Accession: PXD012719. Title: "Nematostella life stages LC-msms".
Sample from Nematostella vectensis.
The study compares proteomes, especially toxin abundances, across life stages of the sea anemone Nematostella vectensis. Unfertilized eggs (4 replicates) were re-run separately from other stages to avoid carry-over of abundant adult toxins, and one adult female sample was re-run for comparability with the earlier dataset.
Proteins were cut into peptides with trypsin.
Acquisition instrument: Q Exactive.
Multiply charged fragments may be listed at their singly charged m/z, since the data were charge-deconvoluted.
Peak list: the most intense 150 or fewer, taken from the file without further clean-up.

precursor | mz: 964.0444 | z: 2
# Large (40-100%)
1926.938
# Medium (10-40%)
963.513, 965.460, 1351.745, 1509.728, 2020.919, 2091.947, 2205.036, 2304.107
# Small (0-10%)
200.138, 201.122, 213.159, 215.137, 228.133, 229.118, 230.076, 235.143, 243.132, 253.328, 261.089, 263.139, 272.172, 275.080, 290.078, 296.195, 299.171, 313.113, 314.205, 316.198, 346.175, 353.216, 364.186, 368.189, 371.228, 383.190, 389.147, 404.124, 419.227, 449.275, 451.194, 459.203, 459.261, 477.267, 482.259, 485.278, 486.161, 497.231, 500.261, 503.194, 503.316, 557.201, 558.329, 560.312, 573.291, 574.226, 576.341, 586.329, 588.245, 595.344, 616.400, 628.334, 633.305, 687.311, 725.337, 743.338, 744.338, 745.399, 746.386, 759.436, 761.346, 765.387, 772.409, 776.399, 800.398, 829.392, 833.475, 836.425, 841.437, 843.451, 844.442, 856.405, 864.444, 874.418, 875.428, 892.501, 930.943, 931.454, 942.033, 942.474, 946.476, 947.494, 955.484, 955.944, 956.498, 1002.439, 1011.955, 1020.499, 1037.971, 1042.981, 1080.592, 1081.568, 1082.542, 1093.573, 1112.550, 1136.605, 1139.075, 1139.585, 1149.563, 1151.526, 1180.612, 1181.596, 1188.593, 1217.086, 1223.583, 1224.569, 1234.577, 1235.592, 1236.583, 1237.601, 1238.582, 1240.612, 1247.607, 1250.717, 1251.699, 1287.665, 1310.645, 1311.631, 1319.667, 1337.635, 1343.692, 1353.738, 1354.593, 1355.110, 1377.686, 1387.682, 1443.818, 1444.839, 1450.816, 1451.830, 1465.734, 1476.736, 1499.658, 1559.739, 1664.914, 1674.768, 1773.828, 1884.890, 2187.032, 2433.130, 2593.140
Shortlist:
#1 YVTIVTGLSTFEIDLKK 90%
Mods: none; Calculated monoisotopic mass: 1926.0714 Da; Precursor error: +1.5 ppm; Backbone bonds with an ion: 8 of 16; Protein's organism: Nematostella vectensis; Precursor neutral mass: 1926.074 Da; Order not fixed by the main ion series: Y1-V2, T6-L8, S9-T10, F11-E12, D14-K17
Ions assigned: 1351.745 y12 | 1450.816 y13 | 459.261 b4-H2O | 346.175 b3-H2O | 364.186 b3 | 263.139 b2 | 1080.592 y9 | 1451.830 y13 iso1 | 235.143 a2 | 477.267 b4 | 892.501 y7 | 503.316 y4 | 558.329 b5-H2O | 616.400 y5 | 576.341 b5 | 449.275 a4